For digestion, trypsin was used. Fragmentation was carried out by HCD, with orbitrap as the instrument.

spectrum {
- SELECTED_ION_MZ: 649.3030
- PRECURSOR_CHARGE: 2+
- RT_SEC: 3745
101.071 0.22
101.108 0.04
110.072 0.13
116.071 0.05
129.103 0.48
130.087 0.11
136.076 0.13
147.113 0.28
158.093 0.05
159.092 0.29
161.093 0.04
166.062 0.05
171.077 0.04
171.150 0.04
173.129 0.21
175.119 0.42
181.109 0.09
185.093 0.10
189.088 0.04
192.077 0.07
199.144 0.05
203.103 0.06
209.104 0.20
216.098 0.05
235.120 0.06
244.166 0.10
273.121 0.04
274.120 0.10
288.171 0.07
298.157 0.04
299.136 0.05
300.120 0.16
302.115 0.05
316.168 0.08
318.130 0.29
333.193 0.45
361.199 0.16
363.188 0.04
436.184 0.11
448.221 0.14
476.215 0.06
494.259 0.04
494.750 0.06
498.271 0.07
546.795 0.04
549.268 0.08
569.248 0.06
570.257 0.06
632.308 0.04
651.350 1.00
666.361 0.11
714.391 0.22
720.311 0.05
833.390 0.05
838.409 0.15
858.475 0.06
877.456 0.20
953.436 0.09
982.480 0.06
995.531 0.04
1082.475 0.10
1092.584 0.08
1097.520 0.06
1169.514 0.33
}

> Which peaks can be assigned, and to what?
175.119 (y1 +R) | 666.361 (y5) | 838.409 (y7 +GD) | 953.436 (y8 +D) | 1082.475 (y9 +E) | 1169.514 (y10 +S) | 158.093 (y1-NH3) | 101.108 (a1) | 101.071 (imm Q) | 136.076 (imm Y)

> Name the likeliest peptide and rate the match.
- KSEDGDQTYVR (99%)

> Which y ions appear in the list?
y1, y5, y7, y8, y9 and y10.

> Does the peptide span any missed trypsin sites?
1, on the C-terminal side of K1.

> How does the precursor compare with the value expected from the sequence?
Compared with the calculated m/z (649.3046), the error amounts to -2.4 ppm.